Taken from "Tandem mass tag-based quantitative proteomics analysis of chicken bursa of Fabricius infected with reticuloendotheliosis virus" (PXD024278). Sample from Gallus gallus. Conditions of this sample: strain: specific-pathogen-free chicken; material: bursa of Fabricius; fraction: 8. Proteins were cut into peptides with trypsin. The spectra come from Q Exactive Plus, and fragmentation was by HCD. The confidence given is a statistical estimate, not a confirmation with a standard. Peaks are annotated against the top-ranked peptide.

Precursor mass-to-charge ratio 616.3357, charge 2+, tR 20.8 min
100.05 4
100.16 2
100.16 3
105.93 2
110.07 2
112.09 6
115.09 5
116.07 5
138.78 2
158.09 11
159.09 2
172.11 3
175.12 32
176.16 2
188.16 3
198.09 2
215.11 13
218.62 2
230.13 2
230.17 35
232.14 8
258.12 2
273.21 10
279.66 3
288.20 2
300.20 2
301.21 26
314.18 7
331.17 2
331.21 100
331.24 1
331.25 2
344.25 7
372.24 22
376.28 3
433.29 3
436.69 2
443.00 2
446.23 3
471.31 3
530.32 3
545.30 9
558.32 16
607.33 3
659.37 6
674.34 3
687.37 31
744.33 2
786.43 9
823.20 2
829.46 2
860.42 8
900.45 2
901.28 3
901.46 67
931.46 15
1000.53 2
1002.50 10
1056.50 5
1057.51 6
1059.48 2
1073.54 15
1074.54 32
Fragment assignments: y1 175.12; y2 232.14; y3 331.21; y4 446.23; y5 545.30; y6 674.34; y7 860.42; y8 931.46; b1 301.21; b2 372.24; b3 558.32; b4 687.37; b5 786.43; b6 901.46; b7 1000.53; y1-NH3 158.09; y2-NH3 215.11; y3-NH3 314.18; a1 273.21; a2 344.25; a3 530.32; a4 659.37; p-H2O^2+ 607.33; internal AW-CO 230.13; internal AW 258.12; immonium R-NH3 112.09; immonium W 159.09; intact tag 230.17
Candidates, best first:
#1 (tmt)-AAWEVDVGR, probability 99%
Mods: a TMT 6/10/11-plex tag on the N-terminus
Theoretical neutral mass: 1230.6560 Da
Share of listed intensity explained: 76%
Backbone bonds with an ion: 8 of 8
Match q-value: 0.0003